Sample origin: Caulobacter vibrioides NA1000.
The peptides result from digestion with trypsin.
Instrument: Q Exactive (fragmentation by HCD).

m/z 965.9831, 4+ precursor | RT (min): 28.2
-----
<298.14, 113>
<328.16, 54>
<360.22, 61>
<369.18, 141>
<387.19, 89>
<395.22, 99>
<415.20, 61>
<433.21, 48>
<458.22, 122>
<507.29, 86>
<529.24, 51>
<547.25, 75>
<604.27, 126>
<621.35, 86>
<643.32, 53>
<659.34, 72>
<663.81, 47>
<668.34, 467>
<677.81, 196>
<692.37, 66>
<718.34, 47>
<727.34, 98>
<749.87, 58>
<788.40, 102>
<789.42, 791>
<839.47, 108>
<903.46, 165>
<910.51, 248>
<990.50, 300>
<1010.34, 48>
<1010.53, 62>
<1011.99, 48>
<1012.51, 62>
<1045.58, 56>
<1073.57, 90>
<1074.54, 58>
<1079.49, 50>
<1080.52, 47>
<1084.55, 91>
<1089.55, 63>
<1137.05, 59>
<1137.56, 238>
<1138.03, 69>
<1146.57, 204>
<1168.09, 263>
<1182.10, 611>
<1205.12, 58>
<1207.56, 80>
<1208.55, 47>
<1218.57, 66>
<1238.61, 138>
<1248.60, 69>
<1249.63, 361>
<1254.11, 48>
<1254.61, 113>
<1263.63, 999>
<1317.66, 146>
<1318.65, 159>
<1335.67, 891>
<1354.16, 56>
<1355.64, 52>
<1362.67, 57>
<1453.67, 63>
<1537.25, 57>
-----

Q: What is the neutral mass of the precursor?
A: M = (m/z − 1.00728) × 4 = 3859.903 Da.

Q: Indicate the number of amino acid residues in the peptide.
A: It contains 34 residues.

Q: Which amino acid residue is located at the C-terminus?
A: Lysine, K.

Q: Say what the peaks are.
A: 360.22 is y3, 507.29 is y4, 621.35 is y5, 692.37 is y6, 789.42 is y7, 395.22 is y7^2, 903.46 is y8, 990.50 is y9, 1137.56 is y10, 1238.61 is y11, 1335.67 is y12, 668.34 is y12^2, 749.87 is y13^2, 415.20 is b7^2, 1079.49 is b9, 604.27 is b10^2, 677.81 is b11^2, 1453.67 is b12, 727.34 is b12^2, 1010.53 is b17^2, 1089.55 is b19^2, 1146.57 is b20^2, 1182.10 is b21^2, 788.40 is b21^3, 1263.63 is b22^2, 1362.67 is b24^2, 1317.66 is y12-18, 1318.65 is y12-17, 659.34 is y12-18^2, 1012.51 is y19-18^2, 718.34 is b12-18^2, 1254.61 is b22-18^2, 1354.16 is b24-17^2, 433.21 is internal AYPT, 547.25 is internal PTFSN, 643.32 is internal PANFNV

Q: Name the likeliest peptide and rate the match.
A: LMDDRTPSYQFVPIRVTGTNAYPTFSNPANFNVK
Estimated confidence: 99%
Not ruled out: none close

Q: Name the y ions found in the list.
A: y3, y4, y5, y6, y7, y8, y9, y10, y11, y12 and y13.

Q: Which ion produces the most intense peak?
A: m/z 1263.63 corresponds to b22^2, i.e. the first 22 residues (LMDDRTPSYQFVPIRVTGTNAY), charge 2+.

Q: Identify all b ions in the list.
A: b7, b9, b10, b11, b12, b17, b19, b20, b21, b22 and b24.

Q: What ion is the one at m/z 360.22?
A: The peak at m/z 360.22 belongs to y3, i.e. the last 3 residues (NVK), charge 1+.